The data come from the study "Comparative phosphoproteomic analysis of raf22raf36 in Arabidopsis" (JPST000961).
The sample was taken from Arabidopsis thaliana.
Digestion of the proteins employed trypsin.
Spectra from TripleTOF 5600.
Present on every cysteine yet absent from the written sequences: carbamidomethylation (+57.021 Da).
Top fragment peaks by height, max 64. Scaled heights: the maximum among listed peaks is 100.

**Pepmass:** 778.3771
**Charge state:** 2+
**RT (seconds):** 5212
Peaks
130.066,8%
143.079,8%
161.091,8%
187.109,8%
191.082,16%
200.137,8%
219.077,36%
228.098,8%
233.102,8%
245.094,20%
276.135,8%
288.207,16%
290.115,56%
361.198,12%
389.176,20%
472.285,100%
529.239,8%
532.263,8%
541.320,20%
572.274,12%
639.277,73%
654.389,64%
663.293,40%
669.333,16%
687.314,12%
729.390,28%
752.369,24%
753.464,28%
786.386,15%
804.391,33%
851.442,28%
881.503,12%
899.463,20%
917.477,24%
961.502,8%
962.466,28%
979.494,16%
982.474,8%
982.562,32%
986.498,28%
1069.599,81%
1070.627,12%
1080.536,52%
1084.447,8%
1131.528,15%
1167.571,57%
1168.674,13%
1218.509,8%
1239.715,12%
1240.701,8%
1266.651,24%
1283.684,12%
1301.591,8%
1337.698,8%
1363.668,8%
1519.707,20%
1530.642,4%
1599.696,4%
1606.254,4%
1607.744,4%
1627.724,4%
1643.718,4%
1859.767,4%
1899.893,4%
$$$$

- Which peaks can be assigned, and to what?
  187.109 int VS; 191.082 a2; 219.077 b2; 288.207 y2; 290.115 b3; 472.285 y4; 532.263 y9-NH3++; 541.320 y5-H3PO4; 639.277 y5; 654.389 y6-H3PO4; 669.333 y12++; 687.314 b7-H2O; 729.390 p-H3PO4++; 752.369 y6; 753.464 y7-H3PO4; 786.386 b8-H2O; 804.391 b8; 851.442 y7; 881.503 y8-H3PO4; 899.463 b9-H2O; 917.477 b9; 961.502 y8-H2O; 962.466 y8-NH3; 979.494 y8; 982.562 y9-H3PO4; 986.498 b10-H3PO4; 1069.599 y10-H3PO4; 1080.536 y9; 1167.571 y10; 1168.674 y11-H3PO4; 1239.715 y12-H3PO4; 1266.651 y11; 1283.684 b13-H3PO4; 1337.698 y12

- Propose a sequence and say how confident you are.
  * SMAVSTQVLS[+79.9663]PSLR - very strong, 98%

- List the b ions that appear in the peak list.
  b2, b3, b8 and b9.